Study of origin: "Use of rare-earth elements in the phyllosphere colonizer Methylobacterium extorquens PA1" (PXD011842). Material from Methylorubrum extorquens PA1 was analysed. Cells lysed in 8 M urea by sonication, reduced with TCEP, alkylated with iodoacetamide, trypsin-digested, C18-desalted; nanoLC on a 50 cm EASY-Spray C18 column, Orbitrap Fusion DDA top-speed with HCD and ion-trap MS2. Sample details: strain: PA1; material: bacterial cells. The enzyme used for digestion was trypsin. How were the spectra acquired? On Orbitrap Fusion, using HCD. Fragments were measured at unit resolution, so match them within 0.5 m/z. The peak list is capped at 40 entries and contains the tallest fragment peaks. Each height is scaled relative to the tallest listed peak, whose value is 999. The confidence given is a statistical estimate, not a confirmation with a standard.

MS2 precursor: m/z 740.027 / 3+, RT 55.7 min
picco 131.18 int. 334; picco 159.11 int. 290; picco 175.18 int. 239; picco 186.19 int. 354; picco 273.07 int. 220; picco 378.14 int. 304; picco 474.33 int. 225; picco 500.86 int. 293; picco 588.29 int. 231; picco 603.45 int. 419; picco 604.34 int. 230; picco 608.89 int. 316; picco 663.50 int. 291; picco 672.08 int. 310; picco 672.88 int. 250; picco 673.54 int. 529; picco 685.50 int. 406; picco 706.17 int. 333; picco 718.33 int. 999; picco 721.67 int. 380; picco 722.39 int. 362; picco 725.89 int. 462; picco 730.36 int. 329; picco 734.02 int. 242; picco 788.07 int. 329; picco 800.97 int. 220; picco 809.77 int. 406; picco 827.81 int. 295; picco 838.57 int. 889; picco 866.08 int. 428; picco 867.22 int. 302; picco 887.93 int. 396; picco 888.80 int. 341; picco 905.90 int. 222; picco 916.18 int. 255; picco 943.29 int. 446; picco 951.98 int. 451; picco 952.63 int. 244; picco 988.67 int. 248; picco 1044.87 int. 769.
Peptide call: [Carbamyl]-SGQQVTVHYTGWLDEGGGKR
Probability: 0.65
Other contenders: none found
Observed mass: 2217.059 Da
What each peak is: 718.33 = y7, 838.57 = y15++, 1044.87 = y19++, 951.98 = y17++, 603.45 = y6, 887.93 = y16++, 131.18 = b1, 788.07 = y14++, 159.11 = imm W, 734.02 = precursor-H2O+++, 175.18 = y1, 588.29 = y11++, 474.33 = y5